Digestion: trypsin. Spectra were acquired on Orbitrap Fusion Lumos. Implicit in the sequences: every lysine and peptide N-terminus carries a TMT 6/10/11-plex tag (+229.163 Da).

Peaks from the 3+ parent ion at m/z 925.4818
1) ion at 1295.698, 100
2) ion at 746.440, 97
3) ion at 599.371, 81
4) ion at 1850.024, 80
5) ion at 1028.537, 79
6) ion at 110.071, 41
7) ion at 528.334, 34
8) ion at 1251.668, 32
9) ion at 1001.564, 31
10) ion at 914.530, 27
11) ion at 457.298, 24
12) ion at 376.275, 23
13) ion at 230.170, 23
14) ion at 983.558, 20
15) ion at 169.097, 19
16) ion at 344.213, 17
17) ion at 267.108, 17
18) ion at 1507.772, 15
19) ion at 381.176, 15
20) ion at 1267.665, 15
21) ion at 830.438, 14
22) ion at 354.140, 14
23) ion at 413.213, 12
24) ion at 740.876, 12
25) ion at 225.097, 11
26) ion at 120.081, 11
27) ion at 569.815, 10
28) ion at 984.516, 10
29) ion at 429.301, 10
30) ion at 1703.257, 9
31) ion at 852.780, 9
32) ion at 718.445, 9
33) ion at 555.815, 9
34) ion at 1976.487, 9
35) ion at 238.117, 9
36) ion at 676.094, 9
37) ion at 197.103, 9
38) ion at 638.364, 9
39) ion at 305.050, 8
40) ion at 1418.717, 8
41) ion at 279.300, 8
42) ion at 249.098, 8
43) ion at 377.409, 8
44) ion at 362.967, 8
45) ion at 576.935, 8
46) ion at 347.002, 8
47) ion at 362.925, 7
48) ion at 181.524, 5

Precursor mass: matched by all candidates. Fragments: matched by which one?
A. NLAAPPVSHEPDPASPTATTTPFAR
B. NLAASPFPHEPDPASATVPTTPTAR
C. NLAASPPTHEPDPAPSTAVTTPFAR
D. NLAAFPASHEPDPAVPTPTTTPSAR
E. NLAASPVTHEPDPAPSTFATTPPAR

(D)

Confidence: near certain
Peak identities:
ion	m/z
y13	1295.698
b5	746.440
b4	599.371
y10	1028.537
imm. H	110.071
b3	528.334
b8	1001.564
b7	914.530
b2	457.298
whole tag	230.170
b8-H2O	983.558
int(PA)	169.097
b1	344.213
int(HE)	267.108
y15	1507.772
int(PDPA)	381.176
b10	1267.665
y8	830.438
int(SHE)	354.140
y4-NH3	413.213
int(SH)	225.097
imm. F	120.081
b9 2+	569.815
a2	429.301
a5	718.445
int(SH-CO)	197.103
int(HE-H2O)	249.098